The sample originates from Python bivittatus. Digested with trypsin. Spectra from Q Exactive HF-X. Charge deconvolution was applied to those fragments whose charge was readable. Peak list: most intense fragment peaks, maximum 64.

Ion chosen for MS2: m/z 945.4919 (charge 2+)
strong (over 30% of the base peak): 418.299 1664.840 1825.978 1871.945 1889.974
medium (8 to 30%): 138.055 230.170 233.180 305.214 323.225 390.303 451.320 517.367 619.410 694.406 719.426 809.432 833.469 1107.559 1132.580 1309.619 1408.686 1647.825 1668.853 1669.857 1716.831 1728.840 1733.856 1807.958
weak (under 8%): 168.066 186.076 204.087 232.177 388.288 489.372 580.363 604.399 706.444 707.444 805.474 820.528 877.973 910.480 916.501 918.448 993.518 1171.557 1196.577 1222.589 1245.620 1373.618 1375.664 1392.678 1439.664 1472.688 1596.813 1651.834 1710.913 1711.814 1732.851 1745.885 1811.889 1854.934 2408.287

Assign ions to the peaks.
451.320 is y1, 580.363 is y2, 694.406 is y3, 809.432 is y4, 910.480 is y5, 1171.557 is y7, 1373.618 is y9, 1472.688 is y10, 418.299 is b1, 517.367 is b2, 604.399 is b3, 719.426 is b4, 833.469 is b5, 1196.577 is b8, 1439.664 is b10, 993.518 is y6-CH4SO, 1107.559 is y7-CH4SO, 1222.589 is y8-CH4SO, 1309.619 is y9-CH4SO, 1408.686 is y10-CH4SO, 916.501 is b6-CH4SO, 1132.580 is b8-CH4SO, 1375.664 is b10-CH4SO, 390.303 is a1, 489.372 is a2, 805.474 is a5, 1889.974 is p, 305.214 is tag ion

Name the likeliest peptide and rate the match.
[+304.2071]-LVSDNM[+15.9949]TDNEK[+304.2071]
Match probability: 99%
Also possible: -